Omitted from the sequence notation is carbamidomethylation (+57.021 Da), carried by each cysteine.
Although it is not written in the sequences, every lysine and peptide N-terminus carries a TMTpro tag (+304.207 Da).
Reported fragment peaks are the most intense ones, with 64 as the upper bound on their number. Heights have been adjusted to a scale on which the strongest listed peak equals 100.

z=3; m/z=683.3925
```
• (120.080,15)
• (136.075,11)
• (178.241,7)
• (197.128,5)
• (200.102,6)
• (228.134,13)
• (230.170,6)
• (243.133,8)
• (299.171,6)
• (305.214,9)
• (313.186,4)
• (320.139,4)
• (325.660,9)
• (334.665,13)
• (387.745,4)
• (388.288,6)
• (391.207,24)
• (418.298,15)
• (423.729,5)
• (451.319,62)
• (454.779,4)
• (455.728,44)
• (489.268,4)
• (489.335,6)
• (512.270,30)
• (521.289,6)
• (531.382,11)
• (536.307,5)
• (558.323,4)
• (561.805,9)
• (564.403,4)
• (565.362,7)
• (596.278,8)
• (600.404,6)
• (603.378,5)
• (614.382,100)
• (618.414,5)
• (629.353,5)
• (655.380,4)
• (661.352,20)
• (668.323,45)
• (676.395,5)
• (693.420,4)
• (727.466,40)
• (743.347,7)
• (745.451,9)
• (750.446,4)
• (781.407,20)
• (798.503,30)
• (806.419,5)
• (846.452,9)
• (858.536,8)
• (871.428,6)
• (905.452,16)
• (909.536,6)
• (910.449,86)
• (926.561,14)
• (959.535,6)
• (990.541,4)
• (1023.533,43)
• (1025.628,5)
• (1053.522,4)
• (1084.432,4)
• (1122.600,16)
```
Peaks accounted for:
136.075: imm Y
200.102: internal-QA
228.134: internal-VQ
243.133: internal-LE
299.171: internal-VQA
305.214: cleaved tag
313.186: internal-QAI
451.319: y1
521.289: b2
614.382: y2
668.323: b3
727.466: y3
781.407: b4
798.503: y4
846.452: b5-CH4SO
909.536: y5-NH3
910.449: b5
926.561: y5
959.535: b6-CH4SO
1023.533: b6
1025.628: y6
1122.600: b7
First choice: SEM[Oxidation]LEIVQAIYK (prob. 0.99)
Calculated mass: 2047.1521 Da | Precursor error: +1.8 ppm | Backbone bonds with an ion: 10 of 11 | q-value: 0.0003 | From protein: Hippocalcin-like protein 1 (HPCAL1, P37235) | Position in protein: 119-130 | Taxon: Homo sapiens

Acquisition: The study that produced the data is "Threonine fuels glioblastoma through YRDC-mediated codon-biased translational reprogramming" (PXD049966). The sample was obtained from Homo sapiens. Sample conditions: strain: GSC456; material: glioblastoma stem cells; health: glioblastoma; fraction: 04. Enzyme: trypsin. The mass spectrometer used was Orbitrap Fusion Lumos, with HCD as the fragmentation method.